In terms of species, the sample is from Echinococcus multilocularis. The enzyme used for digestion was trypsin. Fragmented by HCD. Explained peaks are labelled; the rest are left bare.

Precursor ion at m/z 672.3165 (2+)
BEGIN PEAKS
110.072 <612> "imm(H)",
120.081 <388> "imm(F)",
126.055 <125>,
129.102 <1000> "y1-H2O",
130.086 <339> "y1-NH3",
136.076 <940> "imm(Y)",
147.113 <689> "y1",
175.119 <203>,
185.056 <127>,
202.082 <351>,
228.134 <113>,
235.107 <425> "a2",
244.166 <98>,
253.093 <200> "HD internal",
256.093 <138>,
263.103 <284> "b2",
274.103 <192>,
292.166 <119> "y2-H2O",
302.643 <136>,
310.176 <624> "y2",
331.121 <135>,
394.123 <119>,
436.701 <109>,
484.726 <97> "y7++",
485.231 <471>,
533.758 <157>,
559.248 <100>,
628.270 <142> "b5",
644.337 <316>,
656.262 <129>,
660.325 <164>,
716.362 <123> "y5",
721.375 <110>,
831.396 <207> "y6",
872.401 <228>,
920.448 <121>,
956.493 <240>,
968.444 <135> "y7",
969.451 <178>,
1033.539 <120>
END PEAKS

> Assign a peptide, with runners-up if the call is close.
DFLHDYKDYK
Estimated confidence: 0.99

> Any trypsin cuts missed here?
The missed-cleavage count is 1, with no cut after K7.

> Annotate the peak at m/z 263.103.
What appears at m/z 263.103 is b2, namely the first 2 residues (DF), charge 1+.

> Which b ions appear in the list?
b2 and b5.

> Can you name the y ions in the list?
y1, y2, y5, y6 and y7.